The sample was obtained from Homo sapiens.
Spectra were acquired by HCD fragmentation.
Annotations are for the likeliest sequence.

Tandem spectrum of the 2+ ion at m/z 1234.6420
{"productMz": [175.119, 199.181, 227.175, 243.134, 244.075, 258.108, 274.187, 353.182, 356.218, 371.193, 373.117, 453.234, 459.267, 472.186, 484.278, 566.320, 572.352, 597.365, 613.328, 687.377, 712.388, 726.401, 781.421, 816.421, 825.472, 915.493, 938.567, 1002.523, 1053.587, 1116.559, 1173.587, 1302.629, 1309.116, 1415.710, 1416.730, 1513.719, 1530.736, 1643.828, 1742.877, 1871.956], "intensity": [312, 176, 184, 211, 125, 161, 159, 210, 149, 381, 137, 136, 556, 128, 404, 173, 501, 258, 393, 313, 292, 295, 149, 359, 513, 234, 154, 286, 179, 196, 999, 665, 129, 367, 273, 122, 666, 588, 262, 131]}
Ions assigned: [(175.119, "y1 +R"), (274.187, "y2 +V"), (459.267, "y4 +GQ"), (572.352, "y5 +L"), (687.377, "y6 +D"), (816.421, "y7 +E"), (915.493, "y8 +V"), (1002.523, "y9 +S"), (1116.559, "y10 +N"), (1173.587, "y11 +G"), (1302.629, "y12 +E"), (1415.710, "y13 +L"), (1530.736, "y14 +D"), (1643.828, "y15 +L"), (1742.877, "y16 +V"), (1871.956, "y17 +E"), (227.175, "b2 +LL"), (356.218, "b3 +E"), (484.278, "b4 +Q"), (597.365, "b5 +L"), (726.401, "b6 +E"), (825.472, "b7 +V"), (938.567, "b8 +L"), (1053.587, "b9 +D"), (1513.719, "y14-NH3"), (199.181, "a2"), (243.134, "internal LE"), (258.108, "internal EQ"), (353.182, "internal LEQ-H2O"), (371.193, "internal LEQ")]
Sequence: LLEQLEVLDLEGNSVEDLGQVR
How sure: 0.90
Other candidates: n/a
Modifications: none; Monoisotopic mass: 2467.2806 Da; Precursor error: -4.5 ppm; Bonds covered: 19 of 21; Protein match: Leucine-rich repeat-containing protein 56 (LRRC56, Q8IYG6); Protein positions: 158-179; Protein's organism: Homo sapiens; Neutral mass: 2467.269 Da; Order not shown by the fragments: G19-Q20